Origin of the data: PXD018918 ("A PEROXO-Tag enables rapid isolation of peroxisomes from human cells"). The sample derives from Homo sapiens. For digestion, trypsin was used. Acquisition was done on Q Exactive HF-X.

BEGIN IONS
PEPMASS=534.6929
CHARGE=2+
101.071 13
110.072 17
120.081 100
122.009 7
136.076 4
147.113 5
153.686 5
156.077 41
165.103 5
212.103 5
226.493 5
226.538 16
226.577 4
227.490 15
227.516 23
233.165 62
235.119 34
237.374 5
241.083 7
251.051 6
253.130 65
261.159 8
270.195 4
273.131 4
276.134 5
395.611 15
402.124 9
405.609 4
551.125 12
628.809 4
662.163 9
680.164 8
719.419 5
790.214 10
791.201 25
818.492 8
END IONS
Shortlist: {"LFQEC(mmts)C(mmts)PH": "99%"}
Modifications: methylthio (MMTS) blocking on C5 and methylthio (MMTS) blocking on C6; Calculated mass: 1067.3697 Da; Precursor mass error: +1.4 ppm; Share of listed intensity explained: 75%; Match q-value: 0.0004; Organism: Homo sapiens; Observed mass: 1067.371 Da; Stretches of unproven order: L1-F2
Fragment matches: {"101.07": "Q immonium", "110.07": "H immonium", "120.08": "F immonium", "156.08": "y1", "233.17": "a2", "235.12": "y2-H2O", "253.13": "y2", "261.16": "b2", "276.13": "internal FQ", "395.61": "y6-H2O(2+)", "402.12": "y3", "551.13": "y4", "662.16": "y5-H2O", "680.16": "y5", "790.21": "y6-H2O", "791.20": "y6-NH3"}